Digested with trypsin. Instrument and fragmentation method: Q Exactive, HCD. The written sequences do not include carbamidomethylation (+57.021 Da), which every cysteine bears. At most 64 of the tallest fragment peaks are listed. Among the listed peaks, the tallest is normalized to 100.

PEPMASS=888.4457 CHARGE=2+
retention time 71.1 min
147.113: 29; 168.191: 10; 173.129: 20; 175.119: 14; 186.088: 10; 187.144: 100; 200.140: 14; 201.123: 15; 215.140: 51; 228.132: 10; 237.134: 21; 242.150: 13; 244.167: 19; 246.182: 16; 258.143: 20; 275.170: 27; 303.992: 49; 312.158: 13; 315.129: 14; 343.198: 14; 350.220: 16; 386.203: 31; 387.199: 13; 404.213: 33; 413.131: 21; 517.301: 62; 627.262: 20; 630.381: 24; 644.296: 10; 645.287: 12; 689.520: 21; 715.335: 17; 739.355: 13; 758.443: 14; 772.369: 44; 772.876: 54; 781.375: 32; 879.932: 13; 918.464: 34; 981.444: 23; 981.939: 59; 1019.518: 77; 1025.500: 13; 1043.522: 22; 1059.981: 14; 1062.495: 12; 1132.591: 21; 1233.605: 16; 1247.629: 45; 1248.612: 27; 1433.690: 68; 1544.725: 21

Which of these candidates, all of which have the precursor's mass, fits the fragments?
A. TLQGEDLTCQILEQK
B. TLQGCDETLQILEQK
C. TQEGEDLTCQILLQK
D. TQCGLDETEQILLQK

Result: A, TLQGEDLTCQILEQK.

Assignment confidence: 99%
Ions assigned: 147.113 is y1, 186.088 is QG internal, 187.144 is a2, 215.140 is b2, 242.150 is LQ internal, 258.143 is y2-17, 275.170 is y2, 315.129 is QGE internal, 343.198 is b3, 386.203 is y3-18, 404.213 is y3, 517.301 is y4, 627.262 is b6-17, 630.381 is y5, 644.296 is b6, 739.355 is b7-18, 758.443 is y6, 772.369 is y13-18^2, 772.876 is y13-17^2, 781.375 is y13^2, 879.932 is precursor-17^2, 918.464 is y7, 1019.518 is y8, 1132.591 is y9, 1247.629 is y10, 1433.690 is y12, 1544.725 is y13-17